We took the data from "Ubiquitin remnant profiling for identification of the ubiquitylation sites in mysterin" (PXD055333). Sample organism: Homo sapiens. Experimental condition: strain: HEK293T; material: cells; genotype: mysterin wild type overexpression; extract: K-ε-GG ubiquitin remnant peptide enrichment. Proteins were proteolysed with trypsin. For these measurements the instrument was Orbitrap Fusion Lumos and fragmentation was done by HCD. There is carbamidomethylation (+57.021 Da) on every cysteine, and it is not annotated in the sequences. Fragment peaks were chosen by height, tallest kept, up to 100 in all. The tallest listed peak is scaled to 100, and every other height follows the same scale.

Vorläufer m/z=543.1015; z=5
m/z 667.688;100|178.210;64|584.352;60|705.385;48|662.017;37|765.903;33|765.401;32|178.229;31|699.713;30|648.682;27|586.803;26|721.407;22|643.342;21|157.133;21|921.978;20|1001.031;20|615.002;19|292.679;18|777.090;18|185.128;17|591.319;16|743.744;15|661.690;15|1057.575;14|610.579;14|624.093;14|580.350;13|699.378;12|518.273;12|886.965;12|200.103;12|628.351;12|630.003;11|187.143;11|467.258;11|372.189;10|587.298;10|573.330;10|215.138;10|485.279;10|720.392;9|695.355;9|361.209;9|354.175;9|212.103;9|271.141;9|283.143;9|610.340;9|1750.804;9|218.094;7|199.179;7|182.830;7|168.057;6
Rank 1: IAAQTLLGTAK[+114.0429]MLLHEGQHPAQLR - confident, 99%
Mods: a diglycine remnant of ubiquitin on K11
Chemical formula: C118H199N37O34S
Calculated mass: 2710.4701 Da
Mass error: +0.4 ppm
Cleavages seen: 13 of 23
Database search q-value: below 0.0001
From protein: Pyrroline-5-carboxylate reductase 3 (PYCR3, Q53H96)
Fragment ions:
  157.133 a2
  185.128 b2
  187.143 internal TL-CO
  200.103 internal AQ
  215.138 internal TL
  271.141 internal AAQ
  292.679 y5^2
  361.209 y6^2
  372.189 internal AAQT
  467.258 b5-H2O
  485.279 b5
  518.273 y9^2
  580.350 b6-H2O
  584.352 y5
  586.803 y10^2
  591.319 y14^3
  615.002 y15^3
  643.342 y11^2
  648.682 y16^3
  667.688 y17^3
  705.385 y18^3
  721.407 y6
  765.401 y13^2
  765.903 y13^2 iso1
  921.978 y15^2
  1001.031 y17^2
  1057.575 y18^2